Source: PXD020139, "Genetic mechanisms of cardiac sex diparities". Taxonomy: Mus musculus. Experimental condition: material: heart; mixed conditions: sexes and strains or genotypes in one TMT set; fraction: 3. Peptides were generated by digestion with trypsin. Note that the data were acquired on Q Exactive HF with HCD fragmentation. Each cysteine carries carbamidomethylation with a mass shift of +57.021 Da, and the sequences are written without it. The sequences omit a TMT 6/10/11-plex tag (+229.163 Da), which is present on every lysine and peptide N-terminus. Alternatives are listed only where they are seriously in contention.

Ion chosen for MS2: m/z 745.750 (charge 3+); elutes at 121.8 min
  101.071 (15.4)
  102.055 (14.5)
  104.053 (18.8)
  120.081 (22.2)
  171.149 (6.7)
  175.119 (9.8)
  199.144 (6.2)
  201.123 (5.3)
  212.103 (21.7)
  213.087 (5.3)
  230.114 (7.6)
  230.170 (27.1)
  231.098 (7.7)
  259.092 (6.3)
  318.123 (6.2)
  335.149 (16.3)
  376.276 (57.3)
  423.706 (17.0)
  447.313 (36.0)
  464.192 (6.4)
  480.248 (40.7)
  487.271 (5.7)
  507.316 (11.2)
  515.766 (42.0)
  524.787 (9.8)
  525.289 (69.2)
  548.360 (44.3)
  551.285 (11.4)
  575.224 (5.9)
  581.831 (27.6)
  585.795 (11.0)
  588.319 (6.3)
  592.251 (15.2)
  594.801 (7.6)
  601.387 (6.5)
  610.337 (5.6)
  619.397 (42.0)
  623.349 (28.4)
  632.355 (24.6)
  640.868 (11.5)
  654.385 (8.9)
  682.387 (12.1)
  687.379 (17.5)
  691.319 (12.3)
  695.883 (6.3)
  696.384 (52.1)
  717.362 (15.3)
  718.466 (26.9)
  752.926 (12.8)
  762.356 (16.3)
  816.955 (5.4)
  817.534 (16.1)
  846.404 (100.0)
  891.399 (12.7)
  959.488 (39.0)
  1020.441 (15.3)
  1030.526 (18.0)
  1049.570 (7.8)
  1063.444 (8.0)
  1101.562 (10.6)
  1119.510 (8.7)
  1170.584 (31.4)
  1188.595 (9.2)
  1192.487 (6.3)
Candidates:
* QETEEIAASMVVVATAK | 0.99
Modifications: only the fixed ones | Elemental formula: C91[13C]8H169N21[15N]2O32S | Monoisotopic mass: 2234.2234 Da | Matched intensity: 47% | Species: Mus musculus | Precursor neutral mass: 2234.228 Da | Residues the ladder does not order: Q1-E2, M10-V11
Assignments: 376.28 is y1; 447.31 is y2; 548.36 is y3; 619.40 is y4; 718.47 is y5; 817.53 is y6; 487.27 is b2; 588.32 is b3; 717.36 is b4; 846.40 is b5; 959.49 is b6; 1030.53 is b7; 1101.56 is b8; 1188.60 is b9; 601.39 is y4-H2O; 1170.58 is b9-H2O; 212.10 is internal AAS-H2O; 230.11 is internal AAS; 101.07 is Q immonium; 102.06 is E immonium; 104.05 is M immonium; 230.17 is cleaved tag